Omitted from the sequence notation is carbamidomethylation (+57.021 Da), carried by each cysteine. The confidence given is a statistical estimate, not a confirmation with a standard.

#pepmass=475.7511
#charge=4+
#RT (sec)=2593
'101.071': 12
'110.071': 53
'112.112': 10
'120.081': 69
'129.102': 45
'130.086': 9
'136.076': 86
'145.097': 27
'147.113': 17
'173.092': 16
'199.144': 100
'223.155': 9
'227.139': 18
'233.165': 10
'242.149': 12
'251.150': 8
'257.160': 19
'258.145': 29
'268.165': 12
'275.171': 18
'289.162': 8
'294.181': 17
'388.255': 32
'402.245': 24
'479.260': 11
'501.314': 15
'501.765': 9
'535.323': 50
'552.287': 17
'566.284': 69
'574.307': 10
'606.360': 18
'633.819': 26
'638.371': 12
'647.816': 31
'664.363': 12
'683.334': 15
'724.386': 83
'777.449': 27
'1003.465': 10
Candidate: KSVTDSIRDEYAFLQK
Probability correct: 0.90
Lower-ranked matches: none
Mods: none | Precursor error: +0.8 ppm | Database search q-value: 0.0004 | Neutral mass: 1898.975 Da | Order taken from the database: K1-D9
Annotated peaks:
  136.076 imm(Y)
  120.081 imm(F)
  566.284 b10++
  535.323 y4+
  129.102 y1-H2O+
  388.255 y3+
  647.816 b11++
  258.145 y2-NH3+
  257.160 y2-H2O+
  275.171 y2+
  606.360 y5+
  147.113 y1+
  683.334 b12++
  101.071 imm(Q)
  242.149 LQ internal
  268.165 y4++
  501.765 b9++
  130.086 y1-NH3+

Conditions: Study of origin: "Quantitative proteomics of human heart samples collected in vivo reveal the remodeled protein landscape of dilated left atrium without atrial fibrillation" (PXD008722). The analysed material came from Homo sapiens. The sample: material: right atrium biopsy; clinical group: mitral valve regurgitation; fraction: 8. Enzyme: trypsin. Peptides were fragmented with HCD and the spectra were recorded on Q Exactive.